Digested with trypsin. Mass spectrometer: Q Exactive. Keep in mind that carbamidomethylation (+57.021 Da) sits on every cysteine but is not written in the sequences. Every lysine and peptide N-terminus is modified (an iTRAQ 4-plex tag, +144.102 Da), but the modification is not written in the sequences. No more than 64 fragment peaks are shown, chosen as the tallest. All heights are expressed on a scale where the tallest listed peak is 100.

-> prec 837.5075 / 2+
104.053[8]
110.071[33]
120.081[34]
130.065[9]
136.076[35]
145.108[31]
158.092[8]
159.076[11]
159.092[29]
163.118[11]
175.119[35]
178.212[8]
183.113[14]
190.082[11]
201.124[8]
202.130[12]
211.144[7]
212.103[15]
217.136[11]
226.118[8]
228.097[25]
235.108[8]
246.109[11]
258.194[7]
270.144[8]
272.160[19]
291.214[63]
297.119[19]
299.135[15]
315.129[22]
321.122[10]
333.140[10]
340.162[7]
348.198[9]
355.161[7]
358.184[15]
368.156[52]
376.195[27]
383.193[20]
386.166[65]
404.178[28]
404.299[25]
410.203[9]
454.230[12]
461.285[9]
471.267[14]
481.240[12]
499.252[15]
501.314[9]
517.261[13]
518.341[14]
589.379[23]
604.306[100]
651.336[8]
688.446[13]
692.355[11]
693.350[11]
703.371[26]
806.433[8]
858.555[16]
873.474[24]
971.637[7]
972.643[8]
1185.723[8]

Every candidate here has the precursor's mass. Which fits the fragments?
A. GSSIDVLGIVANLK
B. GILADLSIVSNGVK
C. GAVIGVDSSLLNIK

Best fit: A

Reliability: 99%
Annotated peaks: 145.11 whole tag, 202.13 b1, 291.21 y1, 348.20 a3, 358.18 b3-H2O, 376.20 b3, 404.30 y2, 471.27 b4-H2O, 501.31 y3-NH3, 518.34 y3, 589.38 y4, 604.31 b5, 688.45 y5, 703.37 b6, 858.56 y7, 873.47 b8, 971.64 y8, 972.64 y8 13C, 1185.72 y10